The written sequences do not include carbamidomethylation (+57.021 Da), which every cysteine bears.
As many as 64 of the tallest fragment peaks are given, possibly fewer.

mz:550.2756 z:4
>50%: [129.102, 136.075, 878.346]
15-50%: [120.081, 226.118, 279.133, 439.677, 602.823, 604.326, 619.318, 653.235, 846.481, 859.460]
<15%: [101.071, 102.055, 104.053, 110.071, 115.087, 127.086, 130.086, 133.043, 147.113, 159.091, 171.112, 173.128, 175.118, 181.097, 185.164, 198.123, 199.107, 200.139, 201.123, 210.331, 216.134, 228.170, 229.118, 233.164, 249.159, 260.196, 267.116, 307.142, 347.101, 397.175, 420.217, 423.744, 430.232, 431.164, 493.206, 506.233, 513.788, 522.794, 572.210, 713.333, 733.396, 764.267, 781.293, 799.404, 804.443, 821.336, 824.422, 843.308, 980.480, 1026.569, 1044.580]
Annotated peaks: 147.113 [y1] | 307.142 [y2] | 493.206 [y4] | 653.235 [y5] | 781.293 [y6] | 878.346 [y7] | 439.677 [y7^2+] | 228.170 [b2] | 733.396 [b7] | 846.481 [b8] | 423.744 [b8^2+] | 1044.580 [b10] | 522.794 [b10^2+] | 604.326 [b11^2+] | 129.102 [y1-18] | 130.086 [y1-17] | 764.267 [y6-17] | 431.164 [y7-17^2+] | 1026.569 [b10-18] | 513.788 [b10-18^2+] | 171.112 [PT-28 internal] | 181.097 [PT-18 internal] | 198.123 [PQ-28 internal] | 199.107 [PT internal] | 226.118 [PQ internal] | 347.101 [CGE internal] | 506.233 [PGDHV internal] | 572.210 [PQCGE internal] | 619.318 [PGDHVI internal] | 101.071 [Imm-Q] | 102.055 [Imm-E] | 110.071 [Imm-H] | 133.043 [Imm-C(cam)] | 136.075 [Imm-Y]
Matches: {"VKPGDHVIPTYIPQCGECK": 0.99}
Modified residues: only the fixed ones; Molecular formula: C96H152N26O29S2; Calculated monoisotopic mass: 2197.0660 Da; Share of listed intensity explained: 66%; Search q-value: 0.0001; Source protein: S-(hydroxymethyl)glutathione dehydrogenase (LOC116288230, A0A6P8HDZ0); Protein positions: 86-104; Observed mass: 2197.073 Da; Residues the ladder does not order: V1-K2, P3-V7, P9-T10, G16-E17

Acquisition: The sample material stems from Actinia fragacea. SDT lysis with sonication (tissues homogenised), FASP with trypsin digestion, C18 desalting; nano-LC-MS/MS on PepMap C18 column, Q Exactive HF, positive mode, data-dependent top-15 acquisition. The sample: material: nematocysts; extract: SDT buffer protein extract, trypsin digest. Proteolytic enzyme: trypsin. Analysis was carried out on Q Exactive HF.